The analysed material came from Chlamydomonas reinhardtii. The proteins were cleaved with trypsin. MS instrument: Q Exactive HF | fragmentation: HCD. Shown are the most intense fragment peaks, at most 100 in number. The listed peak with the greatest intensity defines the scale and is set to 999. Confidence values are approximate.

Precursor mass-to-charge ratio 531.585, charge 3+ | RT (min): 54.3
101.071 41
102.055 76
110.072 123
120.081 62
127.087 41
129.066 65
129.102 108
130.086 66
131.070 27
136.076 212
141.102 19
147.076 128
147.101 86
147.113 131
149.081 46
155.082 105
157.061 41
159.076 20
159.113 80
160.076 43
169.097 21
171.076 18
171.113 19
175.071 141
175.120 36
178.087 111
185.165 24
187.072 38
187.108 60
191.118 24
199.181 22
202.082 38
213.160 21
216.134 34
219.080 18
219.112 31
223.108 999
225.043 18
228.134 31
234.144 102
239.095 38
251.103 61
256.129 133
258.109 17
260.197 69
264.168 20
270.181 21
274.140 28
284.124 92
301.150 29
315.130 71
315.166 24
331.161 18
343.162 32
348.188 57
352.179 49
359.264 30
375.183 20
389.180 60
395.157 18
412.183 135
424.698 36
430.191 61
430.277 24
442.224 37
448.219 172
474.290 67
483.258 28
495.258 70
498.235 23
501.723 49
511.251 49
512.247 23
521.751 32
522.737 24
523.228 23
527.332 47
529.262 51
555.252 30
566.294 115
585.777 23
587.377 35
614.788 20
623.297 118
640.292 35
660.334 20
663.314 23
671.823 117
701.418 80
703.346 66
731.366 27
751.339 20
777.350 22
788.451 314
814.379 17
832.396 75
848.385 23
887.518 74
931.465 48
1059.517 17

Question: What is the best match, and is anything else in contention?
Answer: SYPGEQVEHAFNSK (firm)

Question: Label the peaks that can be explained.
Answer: y(1)+ +K (147.113); y(2)+ +S (234.144); y(3)+ +N (348.188); y(4)+ +F (495.258); y(5)+ +A (566.294); y(6)+ +H (703.346); y(6)++ (352.179); y(7)+ +E (832.396); y(8)+ +V (931.465); y(9)+ +Q (1059.517); y(11)++ +GE (623.297); y(12)++ +P (671.823); y(12)+++ (448.219); b(2)+ +SY (251.103); y(1)-H2O+ (129.102); y(1)-NH3+ (130.086); y(2)-H2O+ (216.134); y(3)-NH3+ (331.161); y(7)-H2O+ (814.379); y(9)-NH3++ (521.751); y(10)-H2O++ (585.777); y(11)-NH3++ (614.788); y(12)-NH3++ (663.314); a(2)+ (223.108); int. PG-CO (127.087); int. PG (155.082); int. GE-CO (159.076); int. GE (187.072); int. AF-CO (191.118); int. NS (202.082); int. AF (219.112); int. QV (228.134); int. EQ (258.109); int. PGE (284.124); int. GEQ (315.130); int. PGEQ (412.183); int. PGEQV (511.251); int. PGEQVE (640.292); immonium Q (101.071); immonium E (102.055); immonium H (110.072); immonium F (120.081); immonium Y (136.076)
Further peaks fit a co-eluting peptide: SSVSNIDVLK, charge 2, m/z 531.30; its peaks: b(2)+ (175.071); y(2)+ (260.197); b(3)+ (274.140); y(3)+ (359.264); y(4)+ (474.290); y(5)+ (587.377); y(6)+ (701.418); y(7)+ (788.451); y(8)+ (887.518)